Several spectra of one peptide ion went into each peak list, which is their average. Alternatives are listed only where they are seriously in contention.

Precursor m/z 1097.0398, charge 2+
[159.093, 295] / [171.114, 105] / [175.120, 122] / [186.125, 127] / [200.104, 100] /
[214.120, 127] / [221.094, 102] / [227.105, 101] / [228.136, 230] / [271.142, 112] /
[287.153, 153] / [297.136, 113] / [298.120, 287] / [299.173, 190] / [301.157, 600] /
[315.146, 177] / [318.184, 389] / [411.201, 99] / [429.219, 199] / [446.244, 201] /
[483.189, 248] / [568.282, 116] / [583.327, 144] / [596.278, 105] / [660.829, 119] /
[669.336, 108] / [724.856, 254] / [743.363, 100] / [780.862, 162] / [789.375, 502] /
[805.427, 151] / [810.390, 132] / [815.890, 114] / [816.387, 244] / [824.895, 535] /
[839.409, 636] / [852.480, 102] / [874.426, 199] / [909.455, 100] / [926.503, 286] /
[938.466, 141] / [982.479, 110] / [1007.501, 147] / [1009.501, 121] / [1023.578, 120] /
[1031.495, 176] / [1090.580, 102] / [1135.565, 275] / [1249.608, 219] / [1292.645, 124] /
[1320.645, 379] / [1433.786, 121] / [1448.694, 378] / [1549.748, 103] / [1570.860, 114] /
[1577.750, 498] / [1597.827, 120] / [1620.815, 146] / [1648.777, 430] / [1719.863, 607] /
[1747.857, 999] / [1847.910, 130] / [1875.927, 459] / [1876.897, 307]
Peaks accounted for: 318.184 (y2 +WL) | 446.244 (y3 +Q) | 1597.827 (y14) | 221.094 (b2 +YG) | 483.189 (b4 +FD) | 596.278 (b5 +I) | 839.409 (b7 +SR) | 1007.501 (b9 +PA) | 1135.565 (b10 +Q) | 568.282 (b10 2+) | 1249.608 (b11 +N) | 1320.645 (b12 +A) | 660.829 (b12 2+) | 1448.694 (b13 +Q) | 724.856 (b13 2+) | 1577.750 (b14 +E) | 789.375 (b14 2+) | 1648.777 (b15 +A) | 824.895 (b15 2+) | 1747.857 (b16 +V) | 874.426 (b16 2+) | 1875.927 (b17 +Q) | 938.466 (b17 2+) | 1031.495 (b18 2+ +W) | 429.219 (y3-NH3) | 780.862 (b14-NH3 2+) | 815.890 (b15-H2O 2+) | 816.387 (b15-NH3 2+) | 1292.645 (a12) | 1549.748 (a14) | 1719.863 (a16) | 1847.910 (a17) | 171.114 (internal-AV) | 200.104 (internal-AQ) | 228.136 (internal-VQ) | 287.153 (internal-QW-CO) | 299.173 (internal-AVQ) | 315.146 (internal-QW) | 411.201 (internal-PAQN) | 159.093 (W immonium)
Assignment: YGFDISRPAQNAQEAVQWL
ID confidence: very strong
PTMs: none | Chemical formula: C99H145N27O30 | Species: Escherichia coli | Order taken from the database: Y1-G2, F3-D4, S6-R7, P8-A9

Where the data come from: This sample is of Escherichia coli origin. Fragment ions were generated by HCD.